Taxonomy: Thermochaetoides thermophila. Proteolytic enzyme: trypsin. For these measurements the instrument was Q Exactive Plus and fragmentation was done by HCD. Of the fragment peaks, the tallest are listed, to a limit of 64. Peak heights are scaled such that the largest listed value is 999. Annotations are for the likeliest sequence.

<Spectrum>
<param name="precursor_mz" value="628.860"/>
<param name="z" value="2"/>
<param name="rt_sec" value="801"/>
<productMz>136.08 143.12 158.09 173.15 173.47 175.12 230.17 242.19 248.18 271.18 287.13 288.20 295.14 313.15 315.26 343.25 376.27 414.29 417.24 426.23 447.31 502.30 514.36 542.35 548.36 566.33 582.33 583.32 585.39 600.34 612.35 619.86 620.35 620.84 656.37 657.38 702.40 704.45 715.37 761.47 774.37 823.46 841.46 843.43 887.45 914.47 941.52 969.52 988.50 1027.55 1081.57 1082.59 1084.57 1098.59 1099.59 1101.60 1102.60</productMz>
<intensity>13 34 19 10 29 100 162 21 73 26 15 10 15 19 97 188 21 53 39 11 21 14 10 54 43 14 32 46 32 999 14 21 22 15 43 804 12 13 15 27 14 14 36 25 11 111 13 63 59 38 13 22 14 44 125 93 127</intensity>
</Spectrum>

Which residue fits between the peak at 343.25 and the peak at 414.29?
For a gap of 71.04, the match is alanine (A), with residue mass 71.04.

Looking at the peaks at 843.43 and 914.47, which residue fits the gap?
Gap 71.04: alanine (A), residue mass 71.04.

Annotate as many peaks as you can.
- y(1)-NH3, 158.09
- y(1), 175.12
- intact tag, 230.17
- y(2)-NH3, 271.18
- y(2), 288.20
- internal-PSQ-H2O, 295.14
- internal-PSQ, 313.15
- a(1), 315.26
- b(1), 343.25
- b(2), 414.29
- internal-PSQI, 426.23
- a(3), 514.36
- b(3), 542.35
- y(5)-H2O, 582.33
- y(5)-NH3, 583.32
- y(5), 600.34
- parent-H2O(2+), 619.86
- parent-NH3(2+), 620.35
- b(4), 657.38
- y(6), 715.37
- b(6)-H2O, 823.46
- b(6), 841.46
- y(7), 843.43
- y(8), 914.47
- a(7), 941.52
- b(7), 969.52
- b(8), 1082.59

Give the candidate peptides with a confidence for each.
1) (tmt)-IAQDPSQIR 99%

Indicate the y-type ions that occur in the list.
y1, y2, y5, y6, y7 and y8.